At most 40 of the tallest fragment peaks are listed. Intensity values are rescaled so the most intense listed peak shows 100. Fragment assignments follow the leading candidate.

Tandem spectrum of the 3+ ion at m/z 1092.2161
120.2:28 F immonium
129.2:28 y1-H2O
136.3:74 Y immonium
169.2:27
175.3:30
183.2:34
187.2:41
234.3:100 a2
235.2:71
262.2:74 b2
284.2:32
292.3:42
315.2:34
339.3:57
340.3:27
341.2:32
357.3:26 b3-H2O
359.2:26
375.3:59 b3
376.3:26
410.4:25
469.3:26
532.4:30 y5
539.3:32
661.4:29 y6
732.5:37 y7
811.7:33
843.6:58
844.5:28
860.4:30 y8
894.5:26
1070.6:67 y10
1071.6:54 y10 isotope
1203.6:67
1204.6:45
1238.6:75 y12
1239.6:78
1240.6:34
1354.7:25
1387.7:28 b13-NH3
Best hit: NFIEGDKVNQGDSLYQIDPAPLQAELNSAK
Conf.: 90%
Could also be: none close
Modifications: none; Calculated mass: 3273.6154 Da; Precursor error: +3.4 ppm; Intensity explained: 44%; Backbone bonds with an ion: 8 of 29; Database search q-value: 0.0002; Protein: Multidrug resistance protein MdtE (mdtE, Q8X4L0); Location: 76-105; Taxon: Escherichia coli; Observed mass: 3273.626 Da; Residues the ladder does not order: N1-F2, E4-D18, P19-A20, P21-L22, L26-K30

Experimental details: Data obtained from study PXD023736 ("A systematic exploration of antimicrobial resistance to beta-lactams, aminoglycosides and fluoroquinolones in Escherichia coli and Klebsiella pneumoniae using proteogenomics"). The specimen is from Escherichia coli. Overnight Mueller-Hinton II broth cultures pelleted; lysis in deoxycholate buffer with heat and sonication, reduction, alkylation, acetone precipitation, trypsin digestion; nano-LC C18 90-min gradient, Orbitrap Fusion Lumos DDA, HCD with ion trap MS/MS. Sample conditions: material: cell pellet; medium: Mueller-Hinton II broth; time: overnight culture. Proteins were cut into peptides with trypsin. Measured on Orbitrap Fusion Lumos (HCD). Low-resolution MS/MS; allow 0.5 m/z on fragment masses.